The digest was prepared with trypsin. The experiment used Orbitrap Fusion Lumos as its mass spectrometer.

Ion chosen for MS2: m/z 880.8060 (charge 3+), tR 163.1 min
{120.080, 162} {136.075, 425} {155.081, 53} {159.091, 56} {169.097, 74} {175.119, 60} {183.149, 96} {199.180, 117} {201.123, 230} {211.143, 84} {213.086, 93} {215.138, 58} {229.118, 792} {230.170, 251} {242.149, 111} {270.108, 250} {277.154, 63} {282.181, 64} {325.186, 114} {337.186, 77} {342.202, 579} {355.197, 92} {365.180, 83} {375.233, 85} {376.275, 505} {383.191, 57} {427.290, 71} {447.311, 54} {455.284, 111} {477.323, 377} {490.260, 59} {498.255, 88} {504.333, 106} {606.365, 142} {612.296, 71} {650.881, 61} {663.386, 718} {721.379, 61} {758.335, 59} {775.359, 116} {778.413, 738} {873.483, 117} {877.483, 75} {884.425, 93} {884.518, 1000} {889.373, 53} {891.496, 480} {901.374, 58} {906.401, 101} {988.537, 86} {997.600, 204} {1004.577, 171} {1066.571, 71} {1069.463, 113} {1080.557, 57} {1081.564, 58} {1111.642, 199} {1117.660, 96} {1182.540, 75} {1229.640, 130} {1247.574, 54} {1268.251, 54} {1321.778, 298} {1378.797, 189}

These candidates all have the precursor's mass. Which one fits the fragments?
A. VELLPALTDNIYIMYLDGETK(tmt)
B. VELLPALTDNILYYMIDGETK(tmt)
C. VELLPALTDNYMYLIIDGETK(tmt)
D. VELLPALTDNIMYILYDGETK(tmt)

(C)
Tally of matched b and y ions: 10 for A, 10 for B, 13 for C and 9 for D.

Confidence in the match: very strong
Explained peaks:
136.075: imm(Y)
169.097: int. PA
183.149: int. LP-CO
201.123: a2
211.143: int. LP
215.138: int. LT
229.118: b2
230.170: intact tag
277.154: int. YL
282.181: int. LPA
342.202: b3
376.275: y1
427.290: a4
455.284: b4
477.323: y2
498.255: int. PALTD
606.365: y3
612.296: int. PALTDN
663.386: y4
778.413: y5
873.483: y6-H2O
891.496: y6
1004.577: y7
1066.571: b10
1117.660: y8
1229.640: b11